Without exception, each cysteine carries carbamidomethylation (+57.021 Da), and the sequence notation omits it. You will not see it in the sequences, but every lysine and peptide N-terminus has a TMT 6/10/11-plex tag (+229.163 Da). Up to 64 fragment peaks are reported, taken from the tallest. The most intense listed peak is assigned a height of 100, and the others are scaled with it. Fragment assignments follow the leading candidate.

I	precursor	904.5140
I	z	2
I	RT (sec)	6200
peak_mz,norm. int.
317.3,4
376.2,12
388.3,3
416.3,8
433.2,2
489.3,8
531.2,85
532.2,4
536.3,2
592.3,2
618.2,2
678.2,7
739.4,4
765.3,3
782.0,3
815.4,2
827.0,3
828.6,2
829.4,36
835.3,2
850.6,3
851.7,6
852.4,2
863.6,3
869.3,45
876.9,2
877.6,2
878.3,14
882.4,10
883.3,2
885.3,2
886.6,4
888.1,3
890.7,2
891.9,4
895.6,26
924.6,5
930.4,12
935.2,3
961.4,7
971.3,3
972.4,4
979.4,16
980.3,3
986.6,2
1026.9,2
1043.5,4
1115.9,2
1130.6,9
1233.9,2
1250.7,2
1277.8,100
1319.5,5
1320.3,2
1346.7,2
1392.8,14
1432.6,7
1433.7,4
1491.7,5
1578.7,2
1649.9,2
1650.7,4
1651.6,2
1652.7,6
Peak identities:
376.2,y1
489.3,y2
618.2,y3
829.4,y5
930.4,y6
1043.5,y7
1130.6,y8
1277.8,y9
1392.8,y10
1491.7,y11
317.3,b1
416.3,b2
531.2,b3
678.2,b4
765.3,b5
878.3,b6
979.4,b7
1319.5,b10
1432.6,b11
961.4,b7-18
388.3,a2
895.6,p-18(2+)
532.2,b3 13C
980.3,b7 13C
1433.7,b11 13C
Candidate sequences:
* SVN[Deamidated]FSLTPNEIK [very strong, 99%]
Mods: deamidation on N3; Precursor mass error: +0.1 ppm; Backbone bonds with an ion: 10 of 11; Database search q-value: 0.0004; Protein's organism: Mus musculus; Neutral mass: 1807.013 Da; Residues the ladder does not order: P8-N9

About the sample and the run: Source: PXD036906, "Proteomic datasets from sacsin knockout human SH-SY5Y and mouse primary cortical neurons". Species: Mus musculus. Enzyme: trypsin. Fragmentation = CID. MS2 resolution: low (0.5 m/z tolerance).